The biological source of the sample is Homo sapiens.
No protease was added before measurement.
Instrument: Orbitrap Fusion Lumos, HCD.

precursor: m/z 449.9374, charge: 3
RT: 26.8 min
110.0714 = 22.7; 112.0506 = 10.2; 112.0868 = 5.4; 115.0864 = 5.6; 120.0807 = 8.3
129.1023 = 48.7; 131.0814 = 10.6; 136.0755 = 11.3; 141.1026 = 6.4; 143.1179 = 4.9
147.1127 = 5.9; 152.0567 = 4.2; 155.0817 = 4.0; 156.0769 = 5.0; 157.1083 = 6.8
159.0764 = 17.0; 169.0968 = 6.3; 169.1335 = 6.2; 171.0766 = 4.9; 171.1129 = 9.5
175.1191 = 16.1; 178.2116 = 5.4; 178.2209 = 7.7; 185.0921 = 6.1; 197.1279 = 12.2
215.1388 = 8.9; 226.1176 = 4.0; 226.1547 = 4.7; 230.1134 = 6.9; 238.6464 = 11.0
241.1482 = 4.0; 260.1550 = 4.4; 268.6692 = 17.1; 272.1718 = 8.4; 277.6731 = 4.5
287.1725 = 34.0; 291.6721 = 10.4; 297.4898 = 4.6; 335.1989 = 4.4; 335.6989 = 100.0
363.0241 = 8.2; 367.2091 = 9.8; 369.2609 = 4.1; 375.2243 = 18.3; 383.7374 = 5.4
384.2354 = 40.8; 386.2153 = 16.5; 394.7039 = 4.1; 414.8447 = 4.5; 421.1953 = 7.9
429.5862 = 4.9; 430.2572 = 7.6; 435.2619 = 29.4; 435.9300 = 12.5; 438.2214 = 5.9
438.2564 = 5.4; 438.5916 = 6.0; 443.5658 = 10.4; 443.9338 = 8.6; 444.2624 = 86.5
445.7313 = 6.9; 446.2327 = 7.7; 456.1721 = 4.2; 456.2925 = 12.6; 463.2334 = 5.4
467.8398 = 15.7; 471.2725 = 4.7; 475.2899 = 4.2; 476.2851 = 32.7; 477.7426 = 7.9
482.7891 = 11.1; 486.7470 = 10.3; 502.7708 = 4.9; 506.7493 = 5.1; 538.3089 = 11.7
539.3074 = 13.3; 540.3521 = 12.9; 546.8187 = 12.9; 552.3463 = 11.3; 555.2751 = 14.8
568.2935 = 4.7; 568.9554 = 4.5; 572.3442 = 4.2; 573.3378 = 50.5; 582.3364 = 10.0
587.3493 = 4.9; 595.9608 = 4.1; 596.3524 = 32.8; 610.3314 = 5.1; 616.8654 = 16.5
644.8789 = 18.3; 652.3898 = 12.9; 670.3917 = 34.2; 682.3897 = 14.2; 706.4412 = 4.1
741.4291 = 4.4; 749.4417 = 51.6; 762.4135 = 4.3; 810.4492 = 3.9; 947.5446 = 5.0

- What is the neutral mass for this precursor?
  Computed: 1346.790 Da. Method: (m/z − 1.00728) × 3.

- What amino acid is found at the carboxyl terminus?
  The residue is arginine (R).

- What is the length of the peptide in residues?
  11 residues.

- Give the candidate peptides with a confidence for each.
    RVQPTPLRQPR | 99%

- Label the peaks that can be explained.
  175.1191 [y1+], 272.1718 [y2+], 383.7374 [y6++], 482.7891 [y8++], 546.8187 [y9++], 596.3524 [y10++], 384.2354 [b3+], 241.1482 [b4++], 582.3364 [b5+], 291.6721 [b5++], 587.3493 [b10++], 157.1083 [y1-H2O+], 539.3074 [y4-NH3+], 652.3898 [y5-NH3+], 749.4417 [y6-NH3+], 375.2243 [y6-NH3++], 947.5446 [y8-NH3+], 538.3089 [y9-NH3++], 120.0807 [b2-NH3++], 367.2091 [b3-NH3+], 443.9338 [prec-H2O+++], 444.2624 [prec-NH3+++], 112.0868 [imm R-NH3]

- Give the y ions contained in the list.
  y1, y2, y6, y8, y9 and y10.

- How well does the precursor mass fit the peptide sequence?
  Against the calculated m/z of 449.9371, the error is +0.6 ppm.